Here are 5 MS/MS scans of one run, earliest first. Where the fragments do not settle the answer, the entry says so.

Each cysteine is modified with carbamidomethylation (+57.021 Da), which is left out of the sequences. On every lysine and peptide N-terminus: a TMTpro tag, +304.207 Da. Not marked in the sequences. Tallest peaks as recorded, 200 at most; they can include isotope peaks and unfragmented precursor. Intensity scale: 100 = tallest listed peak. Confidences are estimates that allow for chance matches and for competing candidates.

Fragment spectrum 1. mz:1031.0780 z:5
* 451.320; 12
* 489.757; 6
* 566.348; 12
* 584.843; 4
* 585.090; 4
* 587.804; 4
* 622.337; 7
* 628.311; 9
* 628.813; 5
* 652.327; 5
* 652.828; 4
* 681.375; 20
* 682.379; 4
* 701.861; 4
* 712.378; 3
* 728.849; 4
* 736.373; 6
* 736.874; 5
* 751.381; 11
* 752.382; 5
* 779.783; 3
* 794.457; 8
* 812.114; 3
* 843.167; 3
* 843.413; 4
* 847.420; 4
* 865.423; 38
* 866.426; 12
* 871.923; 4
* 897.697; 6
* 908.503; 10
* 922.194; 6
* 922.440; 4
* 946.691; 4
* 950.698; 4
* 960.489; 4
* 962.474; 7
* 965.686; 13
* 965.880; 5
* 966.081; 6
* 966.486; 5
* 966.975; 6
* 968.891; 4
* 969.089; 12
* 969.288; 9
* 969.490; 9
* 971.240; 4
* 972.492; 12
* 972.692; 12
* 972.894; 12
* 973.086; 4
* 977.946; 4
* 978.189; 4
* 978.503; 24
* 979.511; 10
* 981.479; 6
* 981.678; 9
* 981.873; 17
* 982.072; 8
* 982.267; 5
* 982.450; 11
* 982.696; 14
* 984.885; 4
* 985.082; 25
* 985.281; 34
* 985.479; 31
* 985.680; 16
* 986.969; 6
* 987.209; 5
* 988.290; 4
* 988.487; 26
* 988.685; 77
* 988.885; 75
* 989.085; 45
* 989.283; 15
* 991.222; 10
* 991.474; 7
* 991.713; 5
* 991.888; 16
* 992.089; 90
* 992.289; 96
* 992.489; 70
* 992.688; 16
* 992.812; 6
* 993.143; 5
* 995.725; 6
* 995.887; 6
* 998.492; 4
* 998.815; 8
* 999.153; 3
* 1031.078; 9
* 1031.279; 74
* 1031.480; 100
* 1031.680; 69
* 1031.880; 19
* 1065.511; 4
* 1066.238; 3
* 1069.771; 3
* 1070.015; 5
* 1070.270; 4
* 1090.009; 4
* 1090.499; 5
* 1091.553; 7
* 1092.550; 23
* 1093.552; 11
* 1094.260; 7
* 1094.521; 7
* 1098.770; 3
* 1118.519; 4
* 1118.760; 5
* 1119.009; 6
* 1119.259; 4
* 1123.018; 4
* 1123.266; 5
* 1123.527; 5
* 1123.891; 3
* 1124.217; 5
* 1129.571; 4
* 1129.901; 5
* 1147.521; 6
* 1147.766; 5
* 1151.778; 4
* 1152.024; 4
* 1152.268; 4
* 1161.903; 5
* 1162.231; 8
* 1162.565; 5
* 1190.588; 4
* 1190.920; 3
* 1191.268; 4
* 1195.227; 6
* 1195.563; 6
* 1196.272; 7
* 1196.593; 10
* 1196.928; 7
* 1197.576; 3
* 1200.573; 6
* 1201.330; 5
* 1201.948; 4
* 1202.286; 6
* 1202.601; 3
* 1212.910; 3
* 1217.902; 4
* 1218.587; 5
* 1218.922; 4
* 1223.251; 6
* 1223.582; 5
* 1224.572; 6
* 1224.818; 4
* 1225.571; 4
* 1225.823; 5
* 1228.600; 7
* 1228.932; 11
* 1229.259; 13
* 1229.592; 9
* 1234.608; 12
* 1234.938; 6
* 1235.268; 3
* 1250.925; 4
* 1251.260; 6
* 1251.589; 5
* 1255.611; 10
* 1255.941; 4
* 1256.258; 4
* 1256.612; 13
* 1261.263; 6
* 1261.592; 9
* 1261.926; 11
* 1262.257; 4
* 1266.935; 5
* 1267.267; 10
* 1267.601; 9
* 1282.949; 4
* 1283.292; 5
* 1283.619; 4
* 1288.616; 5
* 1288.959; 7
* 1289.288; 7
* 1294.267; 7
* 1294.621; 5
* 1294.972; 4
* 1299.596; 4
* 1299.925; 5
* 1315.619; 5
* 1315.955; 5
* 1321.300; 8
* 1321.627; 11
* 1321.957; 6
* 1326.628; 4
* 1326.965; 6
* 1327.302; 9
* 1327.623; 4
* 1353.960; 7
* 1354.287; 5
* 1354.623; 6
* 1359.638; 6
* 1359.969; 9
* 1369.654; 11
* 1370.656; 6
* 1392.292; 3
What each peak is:
451.320  y1
566.348  y2
587.804  y7²⁺
622.337  b3
652.327  y8²⁺
652.828  y8²⁺+i
681.375  y3
682.379  y3+i
701.861  y9²⁺
736.373  y10-H3PO4²⁺
736.874  y10-H3PO4²⁺+i
751.381  b4
752.382  b4+i
794.457  y4
812.114  y12³⁺
847.420  b5-H2O
865.423  b5
866.426  b5+i
908.503  y5
960.489  b6-H2O
978.503  b6
979.511  b6+i
1031.078  prec⁵⁺
1092.550  b7
1093.552  b7+i
1255.611  b8
1256.612  b8+i
1299.596  y24³⁺
1299.925  y24³⁺+i
1369.654  b9
1370.656  b9+i
Shortlist: {"TSEENINYNSNNS[Phospho]NENS[Phospho]VQDKKS[Phospho]VEEHNIDDK": "very low", "TSEENINYNS[Phospho]NNS[Phospho]NENSVQDKKS[Phospho]VEEHNIDDK": "very low", "TSEENINYNS[Phospho]NNSNENS[Phospho]VQDKKS[Phospho]VEEHNIDDK": "very low", "TSEENINYNS[Phospho]NNS[Phospho]NENS[Phospho]VQDKKSVEEHNIDDK": "very low"}
Localization is not certain.
Species: Plasmodium falciparum

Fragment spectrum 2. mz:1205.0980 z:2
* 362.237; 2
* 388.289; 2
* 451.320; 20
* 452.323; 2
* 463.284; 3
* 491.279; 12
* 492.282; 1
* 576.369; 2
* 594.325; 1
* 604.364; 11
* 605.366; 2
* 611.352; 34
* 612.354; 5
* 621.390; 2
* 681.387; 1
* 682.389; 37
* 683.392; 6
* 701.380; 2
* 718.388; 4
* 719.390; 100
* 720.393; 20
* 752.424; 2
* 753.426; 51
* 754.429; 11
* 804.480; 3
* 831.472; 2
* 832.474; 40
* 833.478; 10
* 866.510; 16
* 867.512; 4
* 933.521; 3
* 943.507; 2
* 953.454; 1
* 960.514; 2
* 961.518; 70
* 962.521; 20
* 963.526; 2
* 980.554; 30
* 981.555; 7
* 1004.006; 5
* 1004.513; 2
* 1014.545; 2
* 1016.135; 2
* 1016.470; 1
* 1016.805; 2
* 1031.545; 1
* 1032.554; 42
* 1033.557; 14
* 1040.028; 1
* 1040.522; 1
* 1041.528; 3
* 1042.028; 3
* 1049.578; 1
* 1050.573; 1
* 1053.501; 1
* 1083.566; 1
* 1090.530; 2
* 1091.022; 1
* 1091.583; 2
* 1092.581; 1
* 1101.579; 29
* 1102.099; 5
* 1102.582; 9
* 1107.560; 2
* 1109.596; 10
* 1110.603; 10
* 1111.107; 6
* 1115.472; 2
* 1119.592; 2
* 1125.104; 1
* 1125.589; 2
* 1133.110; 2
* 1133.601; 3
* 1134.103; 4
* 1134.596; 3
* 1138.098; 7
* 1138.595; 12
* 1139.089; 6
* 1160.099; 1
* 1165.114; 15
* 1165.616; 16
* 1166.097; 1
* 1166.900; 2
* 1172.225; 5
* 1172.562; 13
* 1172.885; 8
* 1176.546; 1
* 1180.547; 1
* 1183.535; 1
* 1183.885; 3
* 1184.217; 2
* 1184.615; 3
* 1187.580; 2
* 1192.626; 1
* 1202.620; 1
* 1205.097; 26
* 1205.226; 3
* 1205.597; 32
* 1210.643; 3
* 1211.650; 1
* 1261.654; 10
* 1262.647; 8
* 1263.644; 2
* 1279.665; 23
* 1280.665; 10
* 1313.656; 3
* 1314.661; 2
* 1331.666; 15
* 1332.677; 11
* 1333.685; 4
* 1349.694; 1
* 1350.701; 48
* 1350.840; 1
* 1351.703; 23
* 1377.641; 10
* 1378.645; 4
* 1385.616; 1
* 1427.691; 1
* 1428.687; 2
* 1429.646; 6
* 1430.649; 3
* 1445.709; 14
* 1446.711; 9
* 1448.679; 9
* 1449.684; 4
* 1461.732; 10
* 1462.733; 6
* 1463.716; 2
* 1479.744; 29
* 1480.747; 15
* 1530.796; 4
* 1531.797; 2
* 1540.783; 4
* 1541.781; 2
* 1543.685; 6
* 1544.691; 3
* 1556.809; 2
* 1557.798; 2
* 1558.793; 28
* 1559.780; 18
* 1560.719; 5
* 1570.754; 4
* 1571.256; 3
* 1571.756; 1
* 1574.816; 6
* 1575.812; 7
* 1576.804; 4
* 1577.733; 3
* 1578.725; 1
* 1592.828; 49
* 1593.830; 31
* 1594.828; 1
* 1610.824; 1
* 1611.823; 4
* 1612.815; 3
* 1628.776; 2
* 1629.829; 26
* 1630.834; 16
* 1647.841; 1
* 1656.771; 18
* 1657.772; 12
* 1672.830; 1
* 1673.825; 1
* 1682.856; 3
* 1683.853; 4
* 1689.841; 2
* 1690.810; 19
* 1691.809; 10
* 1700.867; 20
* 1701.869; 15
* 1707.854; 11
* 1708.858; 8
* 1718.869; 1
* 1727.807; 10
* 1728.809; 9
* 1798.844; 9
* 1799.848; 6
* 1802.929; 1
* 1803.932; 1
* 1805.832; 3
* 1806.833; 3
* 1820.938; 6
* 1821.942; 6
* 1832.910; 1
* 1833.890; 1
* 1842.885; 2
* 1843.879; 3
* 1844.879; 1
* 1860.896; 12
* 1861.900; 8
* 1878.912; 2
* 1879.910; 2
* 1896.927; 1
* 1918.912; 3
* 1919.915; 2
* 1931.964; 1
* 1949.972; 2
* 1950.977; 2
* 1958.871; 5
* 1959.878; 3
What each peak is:
362.237  b1
451.320  y1
452.323  y1+i
463.284  a2
491.279  b2
492.282  b2+i
576.369  a3
594.325  y2-NH3
604.364  b3
605.366  b3+i
611.352  y2
612.354  y2+i
682.389  y3
683.392  y3+i
701.380  b4-H2O
719.390  b4
720.393  b4+i
753.426  y4
754.429  y4+i
804.480  a5
832.474  b5
833.478  b5+i
866.510  y5
867.512  y5+i
933.521  a6
943.507  b6-H2O
961.518  b6
962.521  b6+i
963.526  b6+2i
980.554  y6
981.555  y6+i
1014.545  b7-H2O
1032.554  b7
1033.557  b7+i
1091.583  y7-H2O
1092.581  y7-H2O+i
1101.579  b8-H3PO4
1102.582  b8-H3PO4+i
1109.596  y7
1110.603  y7+i
1192.626  y8-H2O
1202.620  b9-H3PO4
1205.097  prec²⁺
1205.597  prec²⁺+i
1210.643  y8
1211.650  y8+i
1279.665  y9-H3PO4
1280.665  y9-H3PO4+i
1331.666  b10-H3PO4
1332.677  b10-H3PO4+i
1333.685  b10-H3PO4+2i
1350.701  y10-H3PO4
1351.703  y10-H3PO4+i
1377.641  y9
1378.645  y9+i
1429.646  b10
1430.649  b10+i
1445.709  b11-H3PO4
1446.711  b11-H3PO4+i
1448.679  y10
1449.684  y10+i
1479.744  y11-H3PO4
1480.747  y11-H3PO4+i
1543.685  b11
1544.691  b11+i
1558.793  b12-H3PO4
1577.733  y11
1578.725  y11+i
1592.828  y12-H3PO4
1593.830  y12-H3PO4+i
1594.828  y12-H3PO4+2i
1628.776  a12
1629.829  b13-H3PO4
1630.834  b13-H3PO4+i
1656.771  b12
1657.772  b12+i
1690.810  y12
1691.809  y12+i
1700.867  b14-H3PO4
1701.869  b14-H3PO4+i
1707.854  y13-H3PO4
1708.858  y13-H3PO4+i
1727.807  b13
1728.809  b13+i
1798.844  b14
1799.848  b14+i
1805.832  y13
1806.833  y13+i
1820.938  y14-H3PO4
1821.942  y14-H3PO4+i
1860.896  b15-H3PO4
1861.900  b15-H3PO4+i
1918.912  y14
1919.915  y14+i
1949.972  y15-H3PO4
1950.977  y15-H3PO4+i
1958.871  b15
1959.878  b15+i
Shortlist: {"GELDIEAS[Phospho]TENIAACK": "fairly high", "GELDIEAST[Phospho]ENIAACK": "very low"}
Localization is not certain.
Mods: phosphorylation on S8; Molecular formula: C86[13C]14H168N21[15N]4O38PS; Monoisotopic mass: 2408.1792 Da; Explained intensity: 80%; Species: Plasmodium falciparum

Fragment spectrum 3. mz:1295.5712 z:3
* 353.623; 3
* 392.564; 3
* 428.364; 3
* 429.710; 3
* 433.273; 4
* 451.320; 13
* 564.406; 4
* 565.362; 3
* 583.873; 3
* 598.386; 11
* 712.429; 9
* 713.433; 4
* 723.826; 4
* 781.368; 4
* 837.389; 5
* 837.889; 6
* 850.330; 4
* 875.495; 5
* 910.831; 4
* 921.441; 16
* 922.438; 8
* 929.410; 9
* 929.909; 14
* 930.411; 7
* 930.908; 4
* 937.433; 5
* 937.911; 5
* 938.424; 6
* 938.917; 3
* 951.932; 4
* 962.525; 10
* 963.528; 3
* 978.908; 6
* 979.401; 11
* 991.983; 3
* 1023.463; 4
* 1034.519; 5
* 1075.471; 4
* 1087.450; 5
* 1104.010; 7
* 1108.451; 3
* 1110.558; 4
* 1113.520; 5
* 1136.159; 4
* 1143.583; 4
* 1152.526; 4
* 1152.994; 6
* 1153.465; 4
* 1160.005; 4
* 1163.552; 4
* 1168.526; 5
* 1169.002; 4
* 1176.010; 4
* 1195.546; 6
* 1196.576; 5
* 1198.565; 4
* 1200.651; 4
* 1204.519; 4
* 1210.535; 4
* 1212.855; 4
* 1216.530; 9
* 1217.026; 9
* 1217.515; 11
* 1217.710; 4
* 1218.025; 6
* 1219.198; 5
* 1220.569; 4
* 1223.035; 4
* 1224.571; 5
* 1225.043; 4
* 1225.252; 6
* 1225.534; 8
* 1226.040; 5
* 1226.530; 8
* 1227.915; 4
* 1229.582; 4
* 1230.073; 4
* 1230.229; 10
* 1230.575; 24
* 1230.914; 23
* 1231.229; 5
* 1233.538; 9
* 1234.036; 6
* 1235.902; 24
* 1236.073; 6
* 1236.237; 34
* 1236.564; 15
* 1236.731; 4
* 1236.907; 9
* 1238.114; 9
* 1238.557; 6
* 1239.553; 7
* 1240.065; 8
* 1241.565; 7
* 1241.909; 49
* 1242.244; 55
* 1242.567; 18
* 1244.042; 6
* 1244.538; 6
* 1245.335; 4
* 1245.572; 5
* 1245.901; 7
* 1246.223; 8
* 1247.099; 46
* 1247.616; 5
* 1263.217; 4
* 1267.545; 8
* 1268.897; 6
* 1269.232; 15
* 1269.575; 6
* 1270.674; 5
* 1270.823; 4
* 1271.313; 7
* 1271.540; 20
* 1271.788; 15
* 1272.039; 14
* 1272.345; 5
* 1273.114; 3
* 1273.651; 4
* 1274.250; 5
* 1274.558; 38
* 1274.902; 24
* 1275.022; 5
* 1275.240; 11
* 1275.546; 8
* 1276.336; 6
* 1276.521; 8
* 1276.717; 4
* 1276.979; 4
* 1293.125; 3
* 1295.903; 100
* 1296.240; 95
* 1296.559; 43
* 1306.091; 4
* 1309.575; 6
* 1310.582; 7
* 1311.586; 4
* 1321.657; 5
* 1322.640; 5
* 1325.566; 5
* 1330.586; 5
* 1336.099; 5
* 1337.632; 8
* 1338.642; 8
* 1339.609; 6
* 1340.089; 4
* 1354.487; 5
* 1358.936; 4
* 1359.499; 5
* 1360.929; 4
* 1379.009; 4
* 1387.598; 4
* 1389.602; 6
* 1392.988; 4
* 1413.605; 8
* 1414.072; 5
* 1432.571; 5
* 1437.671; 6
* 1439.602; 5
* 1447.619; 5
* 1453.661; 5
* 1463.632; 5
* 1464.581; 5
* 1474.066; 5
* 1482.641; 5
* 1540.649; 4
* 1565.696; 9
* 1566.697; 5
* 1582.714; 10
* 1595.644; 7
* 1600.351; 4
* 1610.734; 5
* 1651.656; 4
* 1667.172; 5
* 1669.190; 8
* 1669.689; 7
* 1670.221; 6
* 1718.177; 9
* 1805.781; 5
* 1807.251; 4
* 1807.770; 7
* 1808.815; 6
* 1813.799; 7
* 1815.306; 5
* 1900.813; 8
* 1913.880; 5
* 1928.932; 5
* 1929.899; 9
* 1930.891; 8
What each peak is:
433.273  b1
451.320  y1
598.386  y2
712.429  y3
713.433  y3+i
723.826  b9²⁺
837.389  b11²⁺
837.889  b11²⁺+i
875.495  y4
921.441  b5
922.438  b5+i
929.410  b13-H2O²⁺
929.909  b13-NH3²⁺
930.411  b13-NH3²⁺+i
930.908  b13-NH3²⁺+2i
938.424  b13²⁺
962.525  y5
963.528  y5+i
1034.519  b6
1216.530  b17²⁺
1217.026  b17²⁺+i
1224.571  y7
1225.043  b18-H3PO4²⁺
1239.553  y18-H3PO4²⁺
1240.065  y18-H3PO4²⁺+i
1309.575  b8
1310.582  b8+i
1311.586  b8+2i
1338.642  y8
1453.661  y9
1482.641  y21²⁺
1565.696  y10-NH3
1566.697  y10-NH3+i
1582.714  y10
1718.177  y25-NH3²⁺
Shortlist: {"QQMNDICDHINSDS[Phospho]FIEDNN[Deamidated]M[Oxidation]SYNFK": "very low", "QQMNDICDHINSDS[Phospho]FIEDN[Deamidated]NM[Oxidation]SYNFK": "very low", "QQMNDICDHINS[Phospho]DSFIEDNNM[Oxidation]SYNFK picked at isotope +1": "very low", "QQMNDICDHINSDS[Phospho]FIEDNNM[Oxidation]SYNFK picked at isotope +1": "very low"}
Species: Plasmodium falciparum

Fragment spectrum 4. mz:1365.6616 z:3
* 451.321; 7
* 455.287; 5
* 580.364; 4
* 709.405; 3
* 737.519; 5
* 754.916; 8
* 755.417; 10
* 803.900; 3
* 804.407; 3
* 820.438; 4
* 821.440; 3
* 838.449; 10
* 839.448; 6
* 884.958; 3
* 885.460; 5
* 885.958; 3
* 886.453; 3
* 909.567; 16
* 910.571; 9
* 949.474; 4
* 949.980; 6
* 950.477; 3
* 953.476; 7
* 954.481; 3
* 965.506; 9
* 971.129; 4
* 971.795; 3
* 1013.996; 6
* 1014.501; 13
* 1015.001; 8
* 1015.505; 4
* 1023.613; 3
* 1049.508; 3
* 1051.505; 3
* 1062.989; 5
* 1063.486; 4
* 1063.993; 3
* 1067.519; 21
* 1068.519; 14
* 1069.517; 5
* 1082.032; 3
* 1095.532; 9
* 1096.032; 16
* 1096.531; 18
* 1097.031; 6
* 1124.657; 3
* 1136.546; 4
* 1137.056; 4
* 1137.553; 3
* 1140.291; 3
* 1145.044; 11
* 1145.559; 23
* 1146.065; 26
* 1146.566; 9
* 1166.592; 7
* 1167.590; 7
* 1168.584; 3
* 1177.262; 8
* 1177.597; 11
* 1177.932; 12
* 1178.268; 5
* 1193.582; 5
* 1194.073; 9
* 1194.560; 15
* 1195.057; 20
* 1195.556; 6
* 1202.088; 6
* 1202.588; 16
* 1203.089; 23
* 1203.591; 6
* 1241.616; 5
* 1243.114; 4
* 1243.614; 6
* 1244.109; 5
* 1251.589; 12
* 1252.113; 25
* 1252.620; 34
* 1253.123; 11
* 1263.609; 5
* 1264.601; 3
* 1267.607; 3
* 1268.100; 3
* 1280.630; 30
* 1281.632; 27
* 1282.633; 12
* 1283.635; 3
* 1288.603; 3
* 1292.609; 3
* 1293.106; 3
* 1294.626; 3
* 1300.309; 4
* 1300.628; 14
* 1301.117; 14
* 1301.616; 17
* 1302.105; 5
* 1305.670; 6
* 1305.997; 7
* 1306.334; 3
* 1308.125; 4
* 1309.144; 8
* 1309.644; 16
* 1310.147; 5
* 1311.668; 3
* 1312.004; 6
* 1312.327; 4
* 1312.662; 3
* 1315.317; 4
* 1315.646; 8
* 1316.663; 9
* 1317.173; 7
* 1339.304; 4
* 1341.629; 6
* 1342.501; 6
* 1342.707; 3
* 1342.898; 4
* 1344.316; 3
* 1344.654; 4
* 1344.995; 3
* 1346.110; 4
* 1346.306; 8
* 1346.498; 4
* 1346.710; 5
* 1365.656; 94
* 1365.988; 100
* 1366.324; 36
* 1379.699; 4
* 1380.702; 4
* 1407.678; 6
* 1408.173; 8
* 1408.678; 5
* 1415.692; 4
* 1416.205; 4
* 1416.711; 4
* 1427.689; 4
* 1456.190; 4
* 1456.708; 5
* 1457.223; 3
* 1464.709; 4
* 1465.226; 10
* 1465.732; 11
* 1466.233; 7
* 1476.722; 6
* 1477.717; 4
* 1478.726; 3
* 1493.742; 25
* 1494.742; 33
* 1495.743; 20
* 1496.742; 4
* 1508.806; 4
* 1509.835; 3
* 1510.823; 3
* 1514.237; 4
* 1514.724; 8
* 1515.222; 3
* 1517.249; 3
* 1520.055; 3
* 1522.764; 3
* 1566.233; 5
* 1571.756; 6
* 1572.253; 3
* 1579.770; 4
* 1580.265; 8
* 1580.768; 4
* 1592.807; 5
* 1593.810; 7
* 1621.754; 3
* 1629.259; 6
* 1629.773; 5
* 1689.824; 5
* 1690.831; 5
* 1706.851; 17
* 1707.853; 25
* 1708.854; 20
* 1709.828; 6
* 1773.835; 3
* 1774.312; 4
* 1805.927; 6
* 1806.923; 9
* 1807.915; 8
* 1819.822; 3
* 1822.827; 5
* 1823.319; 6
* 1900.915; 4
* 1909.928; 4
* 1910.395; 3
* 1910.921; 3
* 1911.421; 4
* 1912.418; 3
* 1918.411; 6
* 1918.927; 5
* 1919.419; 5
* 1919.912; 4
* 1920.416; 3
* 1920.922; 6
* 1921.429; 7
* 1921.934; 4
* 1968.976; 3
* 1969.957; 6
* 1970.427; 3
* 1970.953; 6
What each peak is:
451.321  y1
455.287  b3²⁺
580.364  y2
709.405  y3
737.519  b1
754.916  b9-H3PO4²⁺
755.417  b9-H3PO4²⁺+i
803.900  b9²⁺
804.407  b9²⁺+i
820.438  y4-H2O
821.440  y4-H2O+i
838.449  y4
839.448  y4+i
884.958  b11-H3PO4²⁺
885.460  b11-H3PO4²⁺+i
885.958  b11-H3PO4²⁺+2i
886.453  b11-H3PO4²⁺+3i
909.567  b3
910.571  b3+i
949.474  b12-H3PO4²⁺
949.980  b12-H3PO4²⁺+i
950.477  b12-H3PO4²⁺+2i
953.476  y5
954.481  y5+i
1013.996  b13-H3PO4²⁺
1014.501  b13-H3PO4²⁺+i
1015.001  b13-H3PO4²⁺+2i
1015.505  b13-H3PO4²⁺+3i
1023.613  b4
1062.989  b13²⁺
1063.486  b13²⁺+i
1063.993  b13²⁺+2i
1067.519  y6
1068.519  y6+i
1069.517  y6+2i
1095.532  b14-H3PO4²⁺
1096.032  b14-H3PO4²⁺+i
1096.531  b14-H3PO4²⁺+2i
1097.031  b14-H3PO4²⁺+3i
1124.657  b5
1166.592  y7
1167.590  y7+i
1168.584  y7+2i
1202.088  b16-H3PO4²⁺
1202.588  b16-H3PO4²⁺+i
1203.089  b16-H3PO4²⁺+2i
1203.591  b16-H3PO4²⁺+3i
1263.609  y8-NH3
1280.630  y8
1281.632  y8+i
1282.633  y8+2i
1283.635  y8+3i
1379.699  y9
1380.702  y9+i
1476.722  y10-NH3
1477.717  y10-NH3+i
1478.726  y10-NH3+2i
1493.742  y10
1494.742  y10+i
1495.743  y10+2i
1496.742  y10+3i
1592.807  y11
1593.810  y11+i
1689.824  y12-NH3
1690.831  y12-NH3+i
1706.851  y12
1707.853  y12+i
1708.854  y12+2i
1805.927  y13
1806.923  y13+i
1807.915  y13+2i
1968.976  y14
Shortlist: {"KGDNTSLS[Phospho]DMEEEYVNVNVNVNDEEEK picked at isotope +2": "very low", "KGDNTS[Phospho]LSDMEEEYVNVNVNVNDEEEK picked at isotope +2": "very low", "KGDNTS[Phospho]LSDMEEEYVN[Deamidated]VNVNVNDEEEK picked at isotope +1": "very low"}
Species: Plasmodium falciparum

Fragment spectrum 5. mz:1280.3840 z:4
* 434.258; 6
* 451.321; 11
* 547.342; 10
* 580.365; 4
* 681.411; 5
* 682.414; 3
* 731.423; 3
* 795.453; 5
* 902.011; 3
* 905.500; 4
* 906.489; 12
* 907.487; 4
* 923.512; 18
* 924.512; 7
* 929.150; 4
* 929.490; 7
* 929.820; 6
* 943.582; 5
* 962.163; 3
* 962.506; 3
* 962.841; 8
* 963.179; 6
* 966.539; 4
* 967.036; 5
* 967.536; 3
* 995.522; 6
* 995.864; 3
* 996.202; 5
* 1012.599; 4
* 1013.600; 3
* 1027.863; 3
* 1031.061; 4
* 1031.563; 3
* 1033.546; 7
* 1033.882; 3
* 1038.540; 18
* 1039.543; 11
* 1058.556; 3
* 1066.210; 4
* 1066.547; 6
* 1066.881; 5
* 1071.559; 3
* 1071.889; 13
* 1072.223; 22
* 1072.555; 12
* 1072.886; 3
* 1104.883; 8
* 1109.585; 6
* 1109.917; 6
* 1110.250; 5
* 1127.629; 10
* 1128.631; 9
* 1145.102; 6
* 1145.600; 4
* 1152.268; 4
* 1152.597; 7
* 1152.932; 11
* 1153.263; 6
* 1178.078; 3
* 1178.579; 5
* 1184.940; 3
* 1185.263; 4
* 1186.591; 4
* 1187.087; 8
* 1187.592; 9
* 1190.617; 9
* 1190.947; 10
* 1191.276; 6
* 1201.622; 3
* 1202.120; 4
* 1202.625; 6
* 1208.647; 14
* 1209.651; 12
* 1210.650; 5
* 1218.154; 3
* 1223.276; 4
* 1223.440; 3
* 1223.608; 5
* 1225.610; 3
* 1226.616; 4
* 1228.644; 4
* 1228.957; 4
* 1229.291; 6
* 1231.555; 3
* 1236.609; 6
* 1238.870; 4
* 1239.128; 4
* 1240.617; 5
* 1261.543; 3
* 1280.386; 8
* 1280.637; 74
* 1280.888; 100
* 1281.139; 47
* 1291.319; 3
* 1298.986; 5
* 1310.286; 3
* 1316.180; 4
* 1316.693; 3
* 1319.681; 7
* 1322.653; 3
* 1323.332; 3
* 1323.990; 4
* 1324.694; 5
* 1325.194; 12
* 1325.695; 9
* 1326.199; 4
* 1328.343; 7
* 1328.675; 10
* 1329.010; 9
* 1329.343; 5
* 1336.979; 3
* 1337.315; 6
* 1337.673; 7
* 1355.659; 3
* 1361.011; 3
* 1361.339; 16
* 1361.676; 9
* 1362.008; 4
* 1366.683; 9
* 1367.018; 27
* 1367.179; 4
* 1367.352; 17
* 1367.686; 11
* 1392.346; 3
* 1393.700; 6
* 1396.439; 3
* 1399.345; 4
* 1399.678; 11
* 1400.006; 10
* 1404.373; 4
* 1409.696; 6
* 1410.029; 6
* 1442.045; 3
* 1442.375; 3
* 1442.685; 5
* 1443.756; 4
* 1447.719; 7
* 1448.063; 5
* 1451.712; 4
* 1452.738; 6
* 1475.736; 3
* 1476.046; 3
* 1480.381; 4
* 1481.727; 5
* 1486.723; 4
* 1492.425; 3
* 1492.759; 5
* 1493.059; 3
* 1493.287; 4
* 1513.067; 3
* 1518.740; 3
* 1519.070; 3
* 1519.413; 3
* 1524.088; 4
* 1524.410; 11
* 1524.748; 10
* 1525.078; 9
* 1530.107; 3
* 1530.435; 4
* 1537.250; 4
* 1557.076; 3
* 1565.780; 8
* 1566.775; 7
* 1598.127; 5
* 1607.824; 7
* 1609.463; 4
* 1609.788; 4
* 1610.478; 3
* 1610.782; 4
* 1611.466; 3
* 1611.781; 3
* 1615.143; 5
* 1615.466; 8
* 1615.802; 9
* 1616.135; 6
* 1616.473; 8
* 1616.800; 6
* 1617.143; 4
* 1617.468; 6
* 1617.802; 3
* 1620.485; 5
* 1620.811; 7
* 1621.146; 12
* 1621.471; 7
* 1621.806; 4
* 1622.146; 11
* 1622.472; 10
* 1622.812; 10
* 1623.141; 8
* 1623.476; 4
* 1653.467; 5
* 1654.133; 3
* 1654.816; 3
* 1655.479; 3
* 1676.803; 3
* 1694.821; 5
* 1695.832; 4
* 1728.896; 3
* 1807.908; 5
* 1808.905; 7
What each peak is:
434.258  b1
451.321  y1
547.342  b2
580.365  y2
681.411  y3
682.414  y3+i
731.423  b4
795.453  y4
902.011  b11-H3PO4²⁺
905.500  y5-H2O
906.489  y5-NH3
907.487  y5-NH3+i
923.512  y5
924.512  y5+i
943.582  b6
966.539  b12-H3PO4²⁺
967.036  b12-H3PO4²⁺+i
967.536  b12-H3PO4²⁺+2i
1012.599  b7-H3PO4
1013.600  b7-H3PO4+i
1027.863  b21³⁺
1038.540  y6
1039.543  y6+i
1127.629  b8-H3PO4
1128.631  b8-H3PO4+i
1178.078  y18-NH3²⁺
1178.579  y18-NH3²⁺+i
1186.591  y18²⁺
1187.087  y18²⁺+i
1187.592  y18²⁺+2i
1201.622  b16-H3PO4²⁺
1202.120  b16-H3PO4²⁺+i
1202.625  b16-H3PO4²⁺+2i
1208.647  y8
1209.651  y8+i
1210.650  y8+2i
1225.610  b8
1226.616  b8+i
1319.681  y9-H2O
1324.694  b18-H3PO4²⁺
1325.194  b18-H3PO4²⁺+i
1325.695  b18-H3PO4²⁺+2i
1326.199  b18-H3PO4²⁺+3i
1366.683  y21²⁺
1367.179  y21²⁺+i
1367.686  y21²⁺+2i
1565.780  y11
1566.775  y11+i
1676.803  y12-H2O
1694.821  y12
1695.832  y12+i
1807.908  y13
1808.905  y13+i
Shortlist: {"ELPSVLS[Phospho]DKNEEQNNNFVHVVNDIENNEGIDQNTEK picked at isotope +1": "low", "ELPSVLS[Phospho]DKNEEQNN[Deamidated]NFVHVVNDIENNEGIDQNTEK": "very low", "ELPS[Phospho]VLSDKNEEQNNNFVHVVNDIENNEGIDQNTEK picked at isotope +1": "very low", "ELPSVLS[Phospho]DKNEEQNNNFVHVVN[Deamidated]DIENNEGIDQNTEK": "very low"}
Species: Plasmodium falciparum

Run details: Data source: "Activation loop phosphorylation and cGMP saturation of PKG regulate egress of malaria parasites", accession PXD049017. Source species: Plasmodium falciparum 3D7. Saponin-lysed schizonts, urea extraction, LysC/trypsin digestion, TMTpro 18-plex labelling, SMOAC (TiO2 and Fe-NTA) phosphopeptide enrichment, high-pH reversed-phase fractionation; nanoLC on 50 cm EASY-Spray column, Orbitrap DDA with HCD MS2 and SPS MS3. Sample details: strain: 3D7; material: schizonts; treatment: compound 2 for 2 h then washout for 15 min; extract: phosphopeptides (SMOAC TiO2 and Fe-NTA), high pH reversed-phase fraction; tmt mix: PKG-GFP control, pkg T695A and pkg T695E lines (rapamycin treated), 3 biological x 2 technical replicates; fraction: 4. Digestion: trypsin. Peptides were fragmented with CID and the spectra were recorded on Orbitrap Eclipse.